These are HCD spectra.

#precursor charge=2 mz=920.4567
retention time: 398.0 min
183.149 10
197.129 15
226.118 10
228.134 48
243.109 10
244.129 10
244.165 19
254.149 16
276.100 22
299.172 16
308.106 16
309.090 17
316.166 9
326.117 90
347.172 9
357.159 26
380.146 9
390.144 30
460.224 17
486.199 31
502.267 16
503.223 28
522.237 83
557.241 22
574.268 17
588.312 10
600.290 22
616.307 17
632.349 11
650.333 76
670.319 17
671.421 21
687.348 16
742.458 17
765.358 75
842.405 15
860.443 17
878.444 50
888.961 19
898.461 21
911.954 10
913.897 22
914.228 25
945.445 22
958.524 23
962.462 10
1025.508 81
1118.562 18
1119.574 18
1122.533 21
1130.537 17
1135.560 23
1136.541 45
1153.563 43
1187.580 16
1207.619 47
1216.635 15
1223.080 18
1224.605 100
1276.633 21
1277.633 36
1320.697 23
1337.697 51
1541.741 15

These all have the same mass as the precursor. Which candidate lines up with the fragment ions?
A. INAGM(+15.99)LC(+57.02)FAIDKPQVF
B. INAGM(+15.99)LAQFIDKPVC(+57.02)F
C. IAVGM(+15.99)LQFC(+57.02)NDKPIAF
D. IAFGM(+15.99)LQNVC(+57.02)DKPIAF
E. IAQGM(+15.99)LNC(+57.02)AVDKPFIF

Option B. The matched b and y ions number 7 for A, 16 for B, 0 for C, 0 for D and 0 for E.

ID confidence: 0.99
Fragment matches: 197.129 is int PV, 228.134 is b(2), 243.109 is int NAG, 244.129 is int DK, 276.100 is int AGM(+15.99), 299.172 is b(3), 308.106 is y(2)-18, 326.117 is y(2), 347.172 is int AQF, 357.159 is int PVC(+57.02), 390.144 is int NAGM(+15.99), 460.224 is int M(+15.99)LAQ, 486.199 is b(5)-17, 503.223 is b(5), 522.237 is y(4), 588.312 is a(6), 616.307 is b(6), 650.333 is y(5), 670.319 is b(7)-17, 687.348 is b(7), 765.358 is y(6), 860.443 is y(7)-18, 878.444 is y(7), 911.954 is prec-17^2, 945.445 is b(9)-17, 962.462 is b(9), 1025.508 is y(8), 1135.560 is y(9)-18, 1136.541 is y(9)-17, 1153.563 is y(9), 1224.605 is y(10), 1337.697 is y(11), 1541.741 is y(13)